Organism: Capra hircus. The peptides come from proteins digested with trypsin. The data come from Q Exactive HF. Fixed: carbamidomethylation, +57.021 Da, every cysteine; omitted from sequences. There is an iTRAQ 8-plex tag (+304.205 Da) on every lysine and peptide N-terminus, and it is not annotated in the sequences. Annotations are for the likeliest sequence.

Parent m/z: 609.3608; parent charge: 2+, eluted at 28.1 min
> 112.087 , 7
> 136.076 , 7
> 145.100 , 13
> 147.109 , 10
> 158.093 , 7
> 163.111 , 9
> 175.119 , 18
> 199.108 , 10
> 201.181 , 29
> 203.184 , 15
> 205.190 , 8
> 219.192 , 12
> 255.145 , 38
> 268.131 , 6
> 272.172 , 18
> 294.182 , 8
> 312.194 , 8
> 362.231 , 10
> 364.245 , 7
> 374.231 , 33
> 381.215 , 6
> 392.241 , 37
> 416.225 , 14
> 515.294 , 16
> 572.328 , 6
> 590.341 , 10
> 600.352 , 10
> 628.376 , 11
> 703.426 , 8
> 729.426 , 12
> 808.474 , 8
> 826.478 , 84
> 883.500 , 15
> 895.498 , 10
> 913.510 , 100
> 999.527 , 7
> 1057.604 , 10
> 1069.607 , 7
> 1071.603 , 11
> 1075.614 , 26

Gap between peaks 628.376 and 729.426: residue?
Taking the difference yields 101.050, in agreement with threonine (T), residue mass 101.048.

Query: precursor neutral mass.
Applying (m/z − 1.00728) × 2 yields 1216.707 Da.

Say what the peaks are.
m/z 826.478: y8
m/z 255.145: y2-NH3
m/z 392.241: b1
m/z 175.119: y1
m/z 272.172: y2
m/z 515.294: y5
m/z 416.225: y4
m/z 729.426: y7
m/z 628.376: y6
m/z 590.341: b3
m/z 600.352: p-H2O 2+
m/z 199.108: internal PT
m/z 312.194: internal PTI
m/z 703.426: b4
m/z 294.182: internal PTI-H2O
m/z 808.474: y8-H2O
m/z 112.087: immonium R-NH3
m/z 158.093: y1-NH3

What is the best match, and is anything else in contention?
- SPTIVGSPR	secure

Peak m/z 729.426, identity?
The m/z 729.426 peak is y7, meaning the last 7 residues (TIVGSPR), charge 1+.

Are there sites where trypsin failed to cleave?
None were missed.

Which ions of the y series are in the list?
y1, y2, y4, y5, y6, y7 and y8.